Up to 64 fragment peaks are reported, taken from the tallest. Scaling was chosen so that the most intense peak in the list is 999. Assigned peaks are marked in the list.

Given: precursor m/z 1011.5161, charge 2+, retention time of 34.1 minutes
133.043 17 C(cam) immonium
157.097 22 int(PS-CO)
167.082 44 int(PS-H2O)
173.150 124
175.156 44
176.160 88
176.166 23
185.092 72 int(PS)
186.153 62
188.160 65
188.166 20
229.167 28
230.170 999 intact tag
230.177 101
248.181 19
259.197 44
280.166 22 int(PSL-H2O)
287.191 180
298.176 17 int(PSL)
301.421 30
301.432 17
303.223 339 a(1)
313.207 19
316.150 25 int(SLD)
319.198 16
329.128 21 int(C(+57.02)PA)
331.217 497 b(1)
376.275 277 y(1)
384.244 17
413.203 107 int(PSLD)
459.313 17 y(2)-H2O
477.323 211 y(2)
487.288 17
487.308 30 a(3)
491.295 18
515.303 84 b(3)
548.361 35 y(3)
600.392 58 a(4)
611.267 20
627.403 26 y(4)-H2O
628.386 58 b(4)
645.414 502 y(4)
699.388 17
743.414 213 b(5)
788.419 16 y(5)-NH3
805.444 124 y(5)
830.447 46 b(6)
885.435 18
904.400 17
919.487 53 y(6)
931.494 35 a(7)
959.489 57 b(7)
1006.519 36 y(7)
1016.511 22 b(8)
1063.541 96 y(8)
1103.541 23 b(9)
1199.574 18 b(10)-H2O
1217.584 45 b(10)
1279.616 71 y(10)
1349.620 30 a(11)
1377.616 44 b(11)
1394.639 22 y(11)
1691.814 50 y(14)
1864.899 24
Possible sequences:
- (+229.16)-TPSLDSEGSNC(+57.02)PATK(+229.16) | 0.99
Modifications: a TMT 6/10/11-plex tag on the N-terminus, carbamidomethylation on C11 and a TMT 6/10/11-plex tag on K15
Molecular formula: C78[13C]8H142N20[15N]2O31S
Theoretical neutral mass: 2021.0141 Da
Mass error: +1.7 ppm
Share of listed intensity explained: 81%
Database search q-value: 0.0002
Source protein: Agrin (Agrn, A2ASQ1)
Position in protein: 1002-1016
Precursor neutral mass: 2021.018 Da
Residues whose order the peaks leave open: P2-S3

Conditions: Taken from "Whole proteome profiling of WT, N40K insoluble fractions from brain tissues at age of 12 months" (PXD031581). Sample organism: Mus musculus. The sample: run type: fraction series; material: hippocampus; time: 12 months of age; extract: RIPA-insoluble fraction (8 M urea, 2% SDS); tmt mix: wild type and N40K transgenic; fraction: 35. Enzyme used for proteolysis: trypsin. The spectra come from Q Exactive HF, and fragmentation was by HCD.